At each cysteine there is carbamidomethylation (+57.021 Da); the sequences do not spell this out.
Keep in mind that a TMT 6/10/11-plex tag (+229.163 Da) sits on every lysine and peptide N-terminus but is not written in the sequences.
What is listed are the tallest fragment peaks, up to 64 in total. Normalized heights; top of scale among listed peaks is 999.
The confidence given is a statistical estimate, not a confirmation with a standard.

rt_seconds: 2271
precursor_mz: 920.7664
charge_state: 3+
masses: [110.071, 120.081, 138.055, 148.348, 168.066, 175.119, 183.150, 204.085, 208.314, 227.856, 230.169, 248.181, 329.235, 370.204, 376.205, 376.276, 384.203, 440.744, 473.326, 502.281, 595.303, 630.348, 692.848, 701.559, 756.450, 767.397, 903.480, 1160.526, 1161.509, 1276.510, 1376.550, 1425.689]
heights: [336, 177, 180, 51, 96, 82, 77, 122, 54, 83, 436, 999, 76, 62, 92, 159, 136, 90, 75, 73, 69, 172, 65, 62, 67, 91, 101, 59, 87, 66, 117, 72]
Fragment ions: none made
Proposed sequence: no peptide assigned

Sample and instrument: This one is from Homo sapiens. The sample: material: vitreous humor. Peptides were produced with trypsin as the protease. Fragmentation by HCD; spectra measured on Orbitrap Exploris 480.